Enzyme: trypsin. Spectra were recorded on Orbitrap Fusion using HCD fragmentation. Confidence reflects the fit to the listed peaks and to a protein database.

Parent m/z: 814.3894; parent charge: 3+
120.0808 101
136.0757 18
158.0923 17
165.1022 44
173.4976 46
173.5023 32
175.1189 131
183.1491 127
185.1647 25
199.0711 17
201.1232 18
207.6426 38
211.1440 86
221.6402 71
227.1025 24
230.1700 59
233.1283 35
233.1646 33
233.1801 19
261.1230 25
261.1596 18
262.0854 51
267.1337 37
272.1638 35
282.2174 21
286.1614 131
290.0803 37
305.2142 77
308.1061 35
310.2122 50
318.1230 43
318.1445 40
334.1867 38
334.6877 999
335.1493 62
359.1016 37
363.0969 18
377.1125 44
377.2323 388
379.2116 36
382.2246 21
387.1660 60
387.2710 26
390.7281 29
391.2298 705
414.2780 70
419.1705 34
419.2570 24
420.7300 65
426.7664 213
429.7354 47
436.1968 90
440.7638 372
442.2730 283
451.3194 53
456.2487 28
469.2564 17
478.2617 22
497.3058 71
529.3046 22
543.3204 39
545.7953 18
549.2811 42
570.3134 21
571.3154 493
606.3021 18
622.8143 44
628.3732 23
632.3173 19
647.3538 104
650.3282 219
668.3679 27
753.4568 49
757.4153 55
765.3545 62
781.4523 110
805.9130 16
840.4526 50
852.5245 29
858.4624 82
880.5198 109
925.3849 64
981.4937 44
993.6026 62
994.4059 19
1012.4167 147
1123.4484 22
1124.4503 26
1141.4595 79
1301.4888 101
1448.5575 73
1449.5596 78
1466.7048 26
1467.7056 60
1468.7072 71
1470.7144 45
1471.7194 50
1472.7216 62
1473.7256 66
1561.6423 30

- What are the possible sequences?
  [TMTpro]-HEPLVLFC[Carbamidomethyl]ESC[Carbamidomethyl]DTLTC[Carbamidomethyl]R (0.99)

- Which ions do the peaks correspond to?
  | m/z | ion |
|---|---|
| 175.12 | y1+ |
| 335.15 | y2+ |
| 436.20 | y3+ |
| 549.28 | y4+ |
| 650.33 | y5+ |
| 765.35 | y6+ |
| 925.38 | y7+ |
| 1012.42 | y8+ |
| 1141.46 | y9+ |
| 1301.49 | y10+ |
| 1448.56 | y11+ |
| 1561.64 | y12+ |
| 442.27 | b1+ |
| 221.64 | b1++ |
| 571.32 | b2+ |
| 286.16 | b2++ |
| 668.37 | b3+ |
| 334.69 | b3++ |
| 781.45 | b4+ |
| 391.23 | b4++ |
| 880.52 | b5+ |
| 440.76 | b5++ |
| 993.60 | b6+ |
| 497.31 | b6++ |
| 158.09 | y1-NH3+ |
| 318.12 | y2-NH3+ |
| 419.17 | y3-NH3+ |
| 632.32 | y5-H2O+ |
| 994.41 | y8-H2O+ |
| 1123.45 | y9-H2O+ |
| 382.22 | b4-H2O++ |
| 414.28 | a1+ |
| 543.32 | a2+ |
| 753.46 | a4+ |
| 852.52 | a5+ |
| 183.15 | int PL-CO |
| 211.14 | int PL |
| 227.10 | int EP |
| 233.16 | int LF-CO |
| 261.16 | int LF |
| 262.09 | int TC[Carbamidomethyl] |
| 290.08 | int C[Carbamidomethyl]E |
| 308.11 | int FC[Carbamidomethyl] |
| 310.21 | int PLV |
| 359.10 | int C[Carbamidomethyl]ES-H2O |
| 363.10 | int SC[Carbamidomethyl]D |
| 377.11 | int C[Carbamidomethyl]ES |
| 120.08 | imm F |
| 305.21 | intact tag |
| 1124.45 | y9-H2O+ M+1 |
| 1449.56 | y11+ M+1 |